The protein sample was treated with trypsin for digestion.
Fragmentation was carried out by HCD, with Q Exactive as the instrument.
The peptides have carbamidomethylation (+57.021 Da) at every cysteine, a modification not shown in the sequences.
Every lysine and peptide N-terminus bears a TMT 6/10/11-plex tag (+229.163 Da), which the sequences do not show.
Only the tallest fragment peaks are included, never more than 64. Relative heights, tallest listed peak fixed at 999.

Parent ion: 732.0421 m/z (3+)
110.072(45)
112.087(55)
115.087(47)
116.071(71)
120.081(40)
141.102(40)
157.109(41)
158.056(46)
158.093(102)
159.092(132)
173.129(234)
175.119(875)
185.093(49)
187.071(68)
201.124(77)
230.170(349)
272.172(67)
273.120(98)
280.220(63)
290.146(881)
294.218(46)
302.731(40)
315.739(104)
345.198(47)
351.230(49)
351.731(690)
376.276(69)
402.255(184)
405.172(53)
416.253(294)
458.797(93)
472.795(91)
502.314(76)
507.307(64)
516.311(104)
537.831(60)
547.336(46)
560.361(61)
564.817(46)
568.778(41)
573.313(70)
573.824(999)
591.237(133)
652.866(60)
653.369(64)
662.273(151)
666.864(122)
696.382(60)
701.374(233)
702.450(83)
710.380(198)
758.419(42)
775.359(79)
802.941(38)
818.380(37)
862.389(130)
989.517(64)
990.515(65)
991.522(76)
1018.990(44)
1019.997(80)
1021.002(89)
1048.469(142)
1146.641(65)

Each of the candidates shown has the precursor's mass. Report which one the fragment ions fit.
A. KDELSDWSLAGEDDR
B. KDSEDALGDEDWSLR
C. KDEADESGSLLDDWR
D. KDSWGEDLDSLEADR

A. In terms of matched b and y ions, the counts are 18 for A, 4 for B, 5 for C and 5 for D.

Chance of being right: 99%
Fragment assignments: 175.119 [y1 +R]; 290.146 [y2 +D]; 405.172 [y3 +D]; 591.237 [y5 +GE]; 662.273 [y6 +A]; 775.359 [y7 +L]; 862.389 [y8 +S]; 1048.469 [y9 +W]; 294.218 [b1²⁺ +K]; 702.450 [b2 +D]; 351.731 [b2²⁺]; 416.253 [b3²⁺ +E]; 472.795 [b4²⁺ +L]; 516.311 [b5²⁺ +S]; 1146.641 [b6 +D]; 573.824 [b6²⁺]; 666.864 [b7²⁺ +W]; 710.380 [b8²⁺ +S]; 157.109 [y1-H2O]; 158.093 [y1-NH3]; 273.120 [y2-NH3]; 507.307 [b5-H2O²⁺]; 564.817 [b6-H2O²⁺]; 701.374 [b8-H2O²⁺]; 173.129 [internal LS-CO]; 187.071 [internal GE]; 201.124 [internal LS]; 112.087 [imm R-NH3]; 159.092 [imm W]; 230.170 [whole tag]